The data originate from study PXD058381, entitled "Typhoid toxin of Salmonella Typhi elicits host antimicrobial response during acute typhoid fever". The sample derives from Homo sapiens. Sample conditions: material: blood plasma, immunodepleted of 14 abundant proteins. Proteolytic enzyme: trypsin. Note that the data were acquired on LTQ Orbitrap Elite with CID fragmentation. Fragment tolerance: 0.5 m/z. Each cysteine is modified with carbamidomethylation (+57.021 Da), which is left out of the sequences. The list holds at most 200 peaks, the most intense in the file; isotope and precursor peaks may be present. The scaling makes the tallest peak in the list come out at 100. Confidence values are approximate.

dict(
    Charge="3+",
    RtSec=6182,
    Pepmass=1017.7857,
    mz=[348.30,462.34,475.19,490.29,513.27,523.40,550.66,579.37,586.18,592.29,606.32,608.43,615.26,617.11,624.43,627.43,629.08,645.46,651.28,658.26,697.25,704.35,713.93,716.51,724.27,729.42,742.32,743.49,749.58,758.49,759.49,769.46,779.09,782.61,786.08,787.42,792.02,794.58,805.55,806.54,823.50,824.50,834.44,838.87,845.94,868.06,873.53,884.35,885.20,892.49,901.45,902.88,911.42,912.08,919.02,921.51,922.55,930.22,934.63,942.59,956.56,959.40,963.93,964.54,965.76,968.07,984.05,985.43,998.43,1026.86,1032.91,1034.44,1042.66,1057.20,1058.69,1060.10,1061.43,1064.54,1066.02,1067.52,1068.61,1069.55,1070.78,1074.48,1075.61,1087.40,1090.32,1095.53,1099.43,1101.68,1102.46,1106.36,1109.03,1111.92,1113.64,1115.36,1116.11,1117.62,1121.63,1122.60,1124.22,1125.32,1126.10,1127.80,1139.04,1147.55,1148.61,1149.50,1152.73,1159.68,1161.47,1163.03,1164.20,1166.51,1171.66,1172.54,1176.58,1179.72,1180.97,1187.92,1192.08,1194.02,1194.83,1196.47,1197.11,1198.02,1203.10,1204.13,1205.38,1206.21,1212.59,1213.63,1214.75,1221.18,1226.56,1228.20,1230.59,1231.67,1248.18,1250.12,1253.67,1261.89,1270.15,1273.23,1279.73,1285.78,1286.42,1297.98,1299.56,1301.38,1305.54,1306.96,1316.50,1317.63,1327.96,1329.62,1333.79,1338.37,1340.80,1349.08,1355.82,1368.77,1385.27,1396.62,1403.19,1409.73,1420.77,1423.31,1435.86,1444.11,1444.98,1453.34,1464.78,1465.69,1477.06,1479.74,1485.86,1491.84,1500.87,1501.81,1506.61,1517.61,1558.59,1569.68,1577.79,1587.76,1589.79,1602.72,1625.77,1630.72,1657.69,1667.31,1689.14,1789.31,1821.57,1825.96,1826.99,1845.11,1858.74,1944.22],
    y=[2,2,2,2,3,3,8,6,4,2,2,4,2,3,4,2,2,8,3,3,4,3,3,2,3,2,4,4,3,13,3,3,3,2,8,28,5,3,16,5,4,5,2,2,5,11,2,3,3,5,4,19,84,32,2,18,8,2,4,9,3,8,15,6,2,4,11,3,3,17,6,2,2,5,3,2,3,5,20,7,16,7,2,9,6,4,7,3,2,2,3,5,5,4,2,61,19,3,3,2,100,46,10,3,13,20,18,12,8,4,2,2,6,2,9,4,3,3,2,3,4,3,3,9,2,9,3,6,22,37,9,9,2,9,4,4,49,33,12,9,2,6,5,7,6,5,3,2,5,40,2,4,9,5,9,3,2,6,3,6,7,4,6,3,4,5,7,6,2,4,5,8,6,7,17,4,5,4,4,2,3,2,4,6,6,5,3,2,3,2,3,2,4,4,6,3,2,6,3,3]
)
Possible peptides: {"YTTFEYPNTISFSCNTGFYLN[Ammonia-loss]GADSAK": "70%", "none of these": "30%"}
Peak identities: 513.27 -> b4; 645.46 -> y7; 758.49 -> y8; 759.49 -> y8+i; 787.42 -> b6-H2O; 805.55 -> b6; 806.54 -> b6+i; 868.06 -> y16²⁺; 911.42 -> y17²⁺; 921.51 -> y9; 922.55 -> y9+i; 963.93 -> b16²⁺; 1066.02 -> b18²⁺; 1068.61 -> y10; 1069.55 -> y10+i; 1115.36 -> y21-H2O²⁺; 1117.62 -> b9; 1124.22 -> y21²⁺; 1147.55 -> b19²⁺; 1212.59 -> b10-H2O; 1213.63 -> b10-NH3; 1214.75 -> b10-NH3+i; 1230.59 -> b10; 1231.67 -> b10+i; 1316.50 -> b23²⁺; 1340.80 -> y13; 1453.34 -> b26²⁺; 1464.78 -> b12; 1500.87 -> y14; 1501.81 -> y14+i; 1587.76 -> y15; 1825.96 -> b15; 1826.99 -> b15+i